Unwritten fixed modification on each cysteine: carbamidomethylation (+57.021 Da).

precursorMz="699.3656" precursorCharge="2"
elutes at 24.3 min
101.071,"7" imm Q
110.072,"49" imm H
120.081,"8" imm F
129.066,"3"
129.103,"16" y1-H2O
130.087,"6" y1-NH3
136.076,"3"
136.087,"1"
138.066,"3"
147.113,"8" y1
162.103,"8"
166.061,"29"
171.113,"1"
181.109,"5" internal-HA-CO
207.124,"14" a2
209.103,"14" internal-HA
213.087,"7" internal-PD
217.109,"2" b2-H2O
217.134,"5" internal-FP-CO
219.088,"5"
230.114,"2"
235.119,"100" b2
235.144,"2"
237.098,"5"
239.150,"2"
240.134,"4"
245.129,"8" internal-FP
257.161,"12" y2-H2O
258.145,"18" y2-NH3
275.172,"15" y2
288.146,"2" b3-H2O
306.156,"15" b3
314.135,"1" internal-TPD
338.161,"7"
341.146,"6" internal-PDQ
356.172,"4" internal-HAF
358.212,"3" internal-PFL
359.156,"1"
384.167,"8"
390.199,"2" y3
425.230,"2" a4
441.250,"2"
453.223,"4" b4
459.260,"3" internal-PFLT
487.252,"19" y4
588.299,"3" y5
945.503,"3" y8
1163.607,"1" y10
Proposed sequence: PHAFPFLTPDQK [0.99]
Molecular formula: C67H96N16O17
Calculated monoisotopic mass: 1396.7139 Da
Precursor mass error: +1.9 ppm
Intensity explained: 80%
Neutral mass: 1396.717 Da
Order taken from the database: P1-H2, P5-L7

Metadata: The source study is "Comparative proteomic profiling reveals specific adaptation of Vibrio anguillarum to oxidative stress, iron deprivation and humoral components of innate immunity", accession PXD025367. Conditions of this sample: organism: Vibrio anguillarum. Proteins were proteolysed with trypsin. Note that the data were acquired on Q Exactive with HCD fragmentation.